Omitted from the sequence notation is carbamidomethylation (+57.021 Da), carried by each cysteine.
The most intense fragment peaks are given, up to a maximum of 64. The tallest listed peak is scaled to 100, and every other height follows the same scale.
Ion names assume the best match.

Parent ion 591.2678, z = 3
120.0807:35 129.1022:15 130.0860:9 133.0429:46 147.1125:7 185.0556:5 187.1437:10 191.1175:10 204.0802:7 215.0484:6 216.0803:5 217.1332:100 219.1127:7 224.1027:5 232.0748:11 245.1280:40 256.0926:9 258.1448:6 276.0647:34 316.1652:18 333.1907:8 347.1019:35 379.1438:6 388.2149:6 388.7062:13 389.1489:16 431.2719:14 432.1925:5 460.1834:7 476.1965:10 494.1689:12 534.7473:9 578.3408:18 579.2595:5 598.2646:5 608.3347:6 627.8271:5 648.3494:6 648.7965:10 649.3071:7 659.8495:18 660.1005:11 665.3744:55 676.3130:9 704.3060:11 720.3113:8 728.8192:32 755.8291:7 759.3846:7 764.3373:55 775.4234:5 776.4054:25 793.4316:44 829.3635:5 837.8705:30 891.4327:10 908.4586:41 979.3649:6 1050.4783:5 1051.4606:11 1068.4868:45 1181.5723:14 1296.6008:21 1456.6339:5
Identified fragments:
m/z 147.1125: y1 +K
m/z 431.2719: y3 +RQ
m/z 578.3408: y4 +F
m/z 665.3744: y5 +S
m/z 333.1907: y5++
m/z 793.4316: y6 +Q
m/z 908.4586: y7 +D
m/z 1068.4868: y8 +C
m/z 534.7473: y8++
m/z 1181.5723: y9 +L
m/z 1296.6008: y10 +D
m/z 1456.6339: y11 +C
m/z 728.8192: y11++
m/z 764.3373: y12++ +A
m/z 837.8705: y13++ +F
m/z 245.1280: b2 +PF
m/z 316.1652: b3 +A
m/z 476.1965: b4 +C
m/z 704.3060: b6 +DL
m/z 979.3649: b8 +CD
m/z 129.1022: y1-H2O
m/z 130.0860: y1-NH3
m/z 258.1448: y2-NH3
m/z 648.3494: y5-NH3
m/z 775.4234: y6-H2O
m/z 776.4054: y6-NH3
m/z 388.2149: y6-H2O++
m/z 388.7062: y6-NH3++
m/z 891.4327: y7-NH3
m/z 1050.4783: y8-H2O
m/z 1051.4606: y8-NH3
m/z 720.3113: y11-NH3++
m/z 755.8291: y12-NH3++
m/z 829.3635: y13-NH3++
m/z 217.1332: a2
m/z 676.3130: a6
m/z 191.1175: int(FA-CO)
m/z 204.0802: int(AC-CO)
m/z 219.1127: int(FA)
m/z 232.0748: int(AC)
m/z 276.0647: int(CD)
m/z 347.1019: int(ACD)
m/z 379.1438: int(FAC)
m/z 389.1489: int(CDL)
m/z 460.1834: int(ACDL)
m/z 494.1689: int(FACD)
m/z 120.0807: immonium F
m/z 133.0429: immonium C(cam)
Ranked matches:
1. PFACDLCDQSFRQK | 99%
Modified residues: only the fixed ones
Theoretical neutral mass: 1770.7818 Da
Share of listed intensity explained: 89%
Cleavages seen: 12 of 13
Organism: Trichoplusia ni
Residues the ladder does not order: R12-Q13

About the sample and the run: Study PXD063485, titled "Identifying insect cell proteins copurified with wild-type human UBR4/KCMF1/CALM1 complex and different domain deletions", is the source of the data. The sample comes from Trichoplusia ni. Sample details: strain: High Five cells; material: purified recombinant human UBR4/KCMF1/CALM1 complex with copurified insect proteins; extract: HisTrap affinity and size-exclusion purification. Digestion was done with trypsin. Spectra were acquired by HCD fragmentation; the instrument was Orbitrap Exploris 480.